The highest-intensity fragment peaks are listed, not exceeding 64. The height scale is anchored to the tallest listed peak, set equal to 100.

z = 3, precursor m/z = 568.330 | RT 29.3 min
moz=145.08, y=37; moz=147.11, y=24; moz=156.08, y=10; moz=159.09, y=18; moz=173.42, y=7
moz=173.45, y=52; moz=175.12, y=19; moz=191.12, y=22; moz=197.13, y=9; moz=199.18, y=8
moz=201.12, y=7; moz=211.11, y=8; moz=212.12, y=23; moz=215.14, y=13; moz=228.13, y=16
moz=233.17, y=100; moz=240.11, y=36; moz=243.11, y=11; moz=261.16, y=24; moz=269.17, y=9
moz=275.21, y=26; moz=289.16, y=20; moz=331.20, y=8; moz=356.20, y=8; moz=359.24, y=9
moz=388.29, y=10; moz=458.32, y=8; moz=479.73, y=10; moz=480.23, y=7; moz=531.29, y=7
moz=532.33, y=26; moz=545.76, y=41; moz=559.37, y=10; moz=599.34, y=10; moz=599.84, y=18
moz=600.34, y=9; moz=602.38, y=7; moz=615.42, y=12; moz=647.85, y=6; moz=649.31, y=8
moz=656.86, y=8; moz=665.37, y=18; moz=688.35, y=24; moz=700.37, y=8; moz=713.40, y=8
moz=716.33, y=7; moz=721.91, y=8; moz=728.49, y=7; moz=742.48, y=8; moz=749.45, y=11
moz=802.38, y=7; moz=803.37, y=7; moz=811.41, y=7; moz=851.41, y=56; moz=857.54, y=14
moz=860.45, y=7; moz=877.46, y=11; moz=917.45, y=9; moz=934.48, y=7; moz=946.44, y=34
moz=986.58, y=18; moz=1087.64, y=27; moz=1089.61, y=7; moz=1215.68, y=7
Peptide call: FIINQTEEINLIKK
Est. probability: 99%
Other contenders: none
Modifications: none | Molecular formula: C78H131N19O23 | Calculated monoisotopic mass: 1701.9665 Da | Bond coverage: 11 of 13 | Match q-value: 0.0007 | Protein: Protein-arginine rhamnosyltransferase (HMPREF0397_0607, D5RBM2) | Location: 40-53 | Protein's organism: Fusobacterium nucleatum | Observed mass: 1701.968 Da | Residues the ladder does not order: F1-I2, N10-L11
Ions assigned:
mz,ion
233.17,a2
1087.64,y9
275.21,y2
261.16,b2
147.11,y1
599.84,y10-NH3++
986.58,y8
665.37,y11++
857.54,y7
615.42,y5
388.29,y3
599.34,y10-H2O++
721.91,y12++
713.40,y12-NH3++
656.86,y11-NH3++
700.37,b6-NH3
1215.68,y10
728.49,y6

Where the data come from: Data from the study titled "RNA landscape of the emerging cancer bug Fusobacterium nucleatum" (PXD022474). The sample was taken from Fusobacterium nucleatum subsp. nucleatum ATCC 23726. The sample: strain: ATCC 23726. For digestion, trypsin was used. How were the spectra acquired? On Orbitrap Fusion, using HCD.